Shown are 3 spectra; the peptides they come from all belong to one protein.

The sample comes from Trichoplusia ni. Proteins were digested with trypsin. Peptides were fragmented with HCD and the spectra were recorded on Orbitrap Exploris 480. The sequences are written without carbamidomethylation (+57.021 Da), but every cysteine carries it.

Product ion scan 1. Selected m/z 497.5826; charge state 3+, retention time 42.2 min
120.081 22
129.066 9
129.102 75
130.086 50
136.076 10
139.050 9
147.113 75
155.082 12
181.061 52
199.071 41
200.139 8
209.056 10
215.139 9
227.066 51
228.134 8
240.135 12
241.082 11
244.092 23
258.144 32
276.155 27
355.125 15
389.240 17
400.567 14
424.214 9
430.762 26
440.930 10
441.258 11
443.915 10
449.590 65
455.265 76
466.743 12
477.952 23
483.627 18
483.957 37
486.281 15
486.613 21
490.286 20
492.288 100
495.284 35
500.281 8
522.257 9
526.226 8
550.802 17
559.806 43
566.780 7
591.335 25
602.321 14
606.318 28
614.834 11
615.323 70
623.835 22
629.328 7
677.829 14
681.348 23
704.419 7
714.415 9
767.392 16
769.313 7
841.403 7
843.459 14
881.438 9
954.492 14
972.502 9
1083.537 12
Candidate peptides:
* EDQEERITTLEK (confidence 99%)
Assigned peaks: 129.102 -> y1-H2O; 147.113 -> y1; 615.323 -> y10-NH3++; 227.066 -> b2-H2O; 130.086 -> y1-NH3; 559.806 -> y9++; 495.284 -> y8++; 258.144 -> y2-H2O; 276.155 -> y2; 430.762 -> y7++; 591.335 -> y5; 681.348 -> y11++; 623.835 -> y10++; 490.286 -> y4; 550.802 -> y9-H2O++; 389.240 -> y3; 486.281 -> y8-H2O++; 355.125 -> b3-H2O; 614.834 -> y10-H2O++; 500.281 -> internal-ERIT; 769.313 -> b6-H2O; 704.419 -> y6

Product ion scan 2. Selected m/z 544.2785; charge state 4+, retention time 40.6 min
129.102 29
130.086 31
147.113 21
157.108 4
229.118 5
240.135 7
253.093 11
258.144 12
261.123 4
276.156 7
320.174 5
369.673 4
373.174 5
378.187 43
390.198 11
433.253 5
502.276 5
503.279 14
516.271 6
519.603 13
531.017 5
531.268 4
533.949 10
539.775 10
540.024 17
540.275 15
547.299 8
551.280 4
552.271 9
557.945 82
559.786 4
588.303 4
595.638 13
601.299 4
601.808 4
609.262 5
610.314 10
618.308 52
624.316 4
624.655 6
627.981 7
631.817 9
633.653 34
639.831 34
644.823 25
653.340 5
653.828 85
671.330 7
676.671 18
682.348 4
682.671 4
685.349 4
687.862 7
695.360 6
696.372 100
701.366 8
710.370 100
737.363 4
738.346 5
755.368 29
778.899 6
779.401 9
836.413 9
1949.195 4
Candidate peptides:
* RYLNAQRESTSLHDLNEK (confidence 99%)
Assigned peaks: 710.370 -> b12++; 653.828 -> b11++; 557.945 -> b14+++; 618.308 -> y5; 378.187 -> y6++; 633.653 -> b16+++; 130.086 -> y1-NH3; 755.368 -> y6; 129.102 -> y1-H2O; 644.823 -> b11-H2O++; 147.113 -> y1; 676.671 -> b17+++; 540.024 -> p-NH3++++; 540.275 -> p-NH3++++ 13C; 503.279 -> y4; 595.638 -> b15+++; 519.603 -> b13+++; 258.144 -> y2-H2O; 390.198 -> y3; 253.093 -> internal-HD; 539.775 -> p-H2O++++; 610.314 -> b10++; 836.413 -> b14++; 779.401 -> b13++ 13C; 547.299 -> b4; 701.366 -> b12-H2O++; 276.156 -> y2; 778.899 -> b13++; 516.271 -> b8++; 229.118 -> internal-DL; 433.253 -> b3; 320.174 -> b2; 738.346 -> y6-NH3; 373.174 -> y3-NH3; 737.363 -> y6-H2O; 559.786 -> b9++; 369.673 -> y6-NH3++; 551.280 -> b9-NH3++

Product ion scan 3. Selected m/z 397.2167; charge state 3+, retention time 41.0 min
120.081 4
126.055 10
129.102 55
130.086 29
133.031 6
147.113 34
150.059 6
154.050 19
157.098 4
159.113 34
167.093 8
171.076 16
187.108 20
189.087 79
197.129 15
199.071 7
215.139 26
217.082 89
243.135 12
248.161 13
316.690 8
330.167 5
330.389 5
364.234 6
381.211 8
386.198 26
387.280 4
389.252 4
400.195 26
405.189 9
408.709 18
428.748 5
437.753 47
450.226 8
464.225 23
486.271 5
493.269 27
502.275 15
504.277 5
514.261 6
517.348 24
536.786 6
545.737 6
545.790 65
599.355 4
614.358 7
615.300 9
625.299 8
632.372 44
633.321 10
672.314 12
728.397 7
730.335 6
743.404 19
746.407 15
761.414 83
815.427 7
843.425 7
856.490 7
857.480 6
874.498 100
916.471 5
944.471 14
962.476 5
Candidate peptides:
* VSELEDRLTK (confidence 90%)
Assigned peaks: 874.498 -> y7; 217.082 -> internal-SE; 761.414 -> y6; 189.087 -> internal-SE-CO; 545.790 -> y9++; 129.102 -> y1-H2O; 437.753 -> y7++; 632.372 -> y5; 147.113 -> y1; 159.113 -> a2; 130.086 -> y1-NH3; 493.269 -> y8-H2O++; 215.139 -> internal-LT; 517.348 -> y4; 187.108 -> b2; 743.404 -> y6-H2O; 502.275 -> y8++; 197.129 -> internal-LT-H2O; 248.161 -> y2; 243.135 -> internal-EL; 316.690 -> y5++; 381.211 -> y6++; 856.490 -> y7-H2O; 199.071 -> internal-SE-H2O; 614.358 -> y5-H2O; 514.261 -> internal-LEDR; 536.786 -> y9-H2O++; 857.480 -> y7-NH3; 428.748 -> y7-H2O++; 330.167 -> internal-SEL; 486.271 -> internal-DRLT

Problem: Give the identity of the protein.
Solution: Liprin-alpha-1 isoform X1 (LOC113500255, A0A7E5W8E7).

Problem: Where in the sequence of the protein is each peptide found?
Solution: VSELEDRLTK (273-282), EDQEERITTLEK (309-320), RYLNAQRESTSLHDLNEK (321-338).

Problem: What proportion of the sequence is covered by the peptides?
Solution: 40 of 1151 residues; coverage 3%.